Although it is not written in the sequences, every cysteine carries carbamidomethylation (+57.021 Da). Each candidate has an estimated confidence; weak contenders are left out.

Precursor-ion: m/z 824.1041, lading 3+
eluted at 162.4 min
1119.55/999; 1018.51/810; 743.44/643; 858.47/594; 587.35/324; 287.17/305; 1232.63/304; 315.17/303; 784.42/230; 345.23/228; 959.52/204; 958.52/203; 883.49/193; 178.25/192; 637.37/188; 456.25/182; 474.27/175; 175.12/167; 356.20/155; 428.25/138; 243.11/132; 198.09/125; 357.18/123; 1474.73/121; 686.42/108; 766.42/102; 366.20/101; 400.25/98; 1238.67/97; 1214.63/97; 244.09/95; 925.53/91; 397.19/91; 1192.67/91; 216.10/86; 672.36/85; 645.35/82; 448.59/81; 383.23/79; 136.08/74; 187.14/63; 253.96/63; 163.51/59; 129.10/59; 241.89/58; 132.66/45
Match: ASGVIDAGLVLNQLTCN[+0.9840]GVLEGIR, confident
Chemical formula: C105H180N30O36S
Precursor error: +0.3 ppm
Intensity explained: 75%
Cleavages seen: 16 of 23
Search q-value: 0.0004
Observed mass: 2469.290 Da
Annotation:
- 175.12: y1
- 198.09: b3-H2O
- 216.10: b3
- 243.11: internal-NQ
- 244.09: internal-DAG
- 287.17: a4
- 315.17: b4
- 345.23: y3
- 356.20: internal-LNQ
- 357.18: internal-IDAG
- 428.25: b5
- 474.27: y4
- 587.35: y5
- 686.42: y6
- 743.44: y7
- 766.42: b9-H2O
- 784.42: b9
- 858.47: y8
- 883.49: b10
- 1018.51: y9
- 1119.55: y10
- 1214.63: y11-H2O
- 1232.63: y11
- 1238.67: b13
- 1474.73: y13

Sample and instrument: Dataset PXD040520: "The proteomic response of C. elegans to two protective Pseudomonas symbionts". Sample organism: Caenorhabditis elegans. The sample: material: whole body; genotype: wild type; treatment: Pseudomonas lurida MYb11; time: 12 h post L4 (young adult); medium: peptone-free medium plates. enzyme=trypsin. Instrument: Orbitrap Fusion Lumos (fragmentation by HCD).